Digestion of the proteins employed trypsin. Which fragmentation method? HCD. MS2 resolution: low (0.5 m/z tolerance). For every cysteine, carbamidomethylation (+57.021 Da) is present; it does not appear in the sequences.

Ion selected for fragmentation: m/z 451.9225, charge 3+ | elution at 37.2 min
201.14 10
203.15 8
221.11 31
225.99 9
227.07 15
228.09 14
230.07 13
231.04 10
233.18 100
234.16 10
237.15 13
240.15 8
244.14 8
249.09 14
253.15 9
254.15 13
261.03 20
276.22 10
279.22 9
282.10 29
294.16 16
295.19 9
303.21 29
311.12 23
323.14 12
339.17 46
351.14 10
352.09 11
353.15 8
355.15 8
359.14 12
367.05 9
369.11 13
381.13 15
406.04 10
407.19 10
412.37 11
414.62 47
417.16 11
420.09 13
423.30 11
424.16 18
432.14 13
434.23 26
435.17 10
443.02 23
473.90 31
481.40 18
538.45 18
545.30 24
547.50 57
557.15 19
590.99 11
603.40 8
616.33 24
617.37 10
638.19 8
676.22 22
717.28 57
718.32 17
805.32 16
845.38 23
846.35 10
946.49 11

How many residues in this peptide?
Peptide length = 11 residues.

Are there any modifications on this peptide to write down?
No modifications to list.

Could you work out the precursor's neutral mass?
With 1.00728 as the proton mass, (m/z − 1.00728) × 3 = 1352.746 Da.

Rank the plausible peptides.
{"FIFTQTALEKR": "99%"}

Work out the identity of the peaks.
y2	303.21
y3	432.14
y4	545.30
y5	616.33
y6	717.28
y6++	359.14
y7	845.38
y7++	423.30
y8	946.49
y8++	473.90
y9++	547.50
b2	261.03
a2	233.18
y5 iso1	617.37
y6 iso1	718.32
y7 iso1	846.35